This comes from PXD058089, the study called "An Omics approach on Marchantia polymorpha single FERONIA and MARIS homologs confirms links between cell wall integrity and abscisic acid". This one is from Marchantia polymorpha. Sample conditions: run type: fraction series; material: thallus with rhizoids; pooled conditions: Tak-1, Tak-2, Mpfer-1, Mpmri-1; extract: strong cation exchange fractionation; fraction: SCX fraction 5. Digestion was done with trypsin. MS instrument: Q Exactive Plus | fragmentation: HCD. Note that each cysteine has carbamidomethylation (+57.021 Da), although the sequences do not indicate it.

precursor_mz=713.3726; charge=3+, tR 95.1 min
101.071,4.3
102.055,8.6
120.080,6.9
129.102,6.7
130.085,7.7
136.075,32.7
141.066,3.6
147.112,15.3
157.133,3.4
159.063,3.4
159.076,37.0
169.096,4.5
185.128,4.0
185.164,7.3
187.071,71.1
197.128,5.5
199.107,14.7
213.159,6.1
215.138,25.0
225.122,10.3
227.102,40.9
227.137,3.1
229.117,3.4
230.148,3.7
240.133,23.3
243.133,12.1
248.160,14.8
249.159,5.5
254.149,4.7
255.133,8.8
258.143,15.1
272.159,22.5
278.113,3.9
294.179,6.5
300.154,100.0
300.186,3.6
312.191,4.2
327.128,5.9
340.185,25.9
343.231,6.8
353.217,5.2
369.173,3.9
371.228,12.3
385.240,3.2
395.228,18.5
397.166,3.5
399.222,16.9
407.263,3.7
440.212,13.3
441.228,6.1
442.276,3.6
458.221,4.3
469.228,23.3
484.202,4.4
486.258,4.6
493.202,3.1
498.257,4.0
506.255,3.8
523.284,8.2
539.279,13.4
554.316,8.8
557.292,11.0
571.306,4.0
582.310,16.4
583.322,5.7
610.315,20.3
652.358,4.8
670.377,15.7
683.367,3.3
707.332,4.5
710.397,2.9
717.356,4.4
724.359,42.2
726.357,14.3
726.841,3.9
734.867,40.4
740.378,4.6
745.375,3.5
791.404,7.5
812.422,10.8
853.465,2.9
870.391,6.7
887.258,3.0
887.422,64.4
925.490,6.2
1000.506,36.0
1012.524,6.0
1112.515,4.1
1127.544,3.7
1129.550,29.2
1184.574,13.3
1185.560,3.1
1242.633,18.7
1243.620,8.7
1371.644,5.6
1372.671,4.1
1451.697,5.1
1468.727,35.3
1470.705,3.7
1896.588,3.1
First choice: DALVSALPELELYNSQFTK (prob. 99%)
PTMs: none; Molecular formula: C97H152N22O32; Precursor error: +0.8 ppm; Bonds covered: 16 of 18; Stretches of unproven order: D1-A2, P8-E9
Peak assignments:
147.112 → y1
248.160 → y2
395.228 → y3
523.284 → y4
610.315 → y5
724.359 → y6
887.422 → y7
1000.506 → y8
1129.550 → y9
1242.633 → y10
1468.727 → y12
734.867 → y12^2
791.404 → y13^2
187.071 → b2
300.154 → b3
399.222 → b4
486.258 → b5
557.292 → b6
670.377 → b7
129.102 → y1-18
130.085 → y1-17
230.148 → y2-18
506.255 → y4-17
707.332 → y6-17
870.391 → y7-17
1112.515 → y9-17
1451.697 → y12-17
726.357 → y12-17^2
539.279 → b6-18
652.358 → b7-18
159.076 → a2
272.159 → a3
371.228 → a4
157.133 → int(AL-28)
185.128 → int(AL)
185.164 → int(LV-28)
199.107 → int(PE-28)
213.159 → int(LV)
215.138 → int(EL-28)
225.122 → int(EL-18)
227.102 → int(PE)
240.133 → int(VSA-18)
243.133 → int(EL)
258.143 → int(VSA)
278.113 → int(YN)
340.185 → int(LPE)
469.228 → int(PELE)
493.202 → int(YNSQ)
582.310 → int(PELEL)
745.375 → int(PELELY)
101.071 → Q immonium
102.055 → E immonium
120.080 → F immonium
136.075 → Y immonium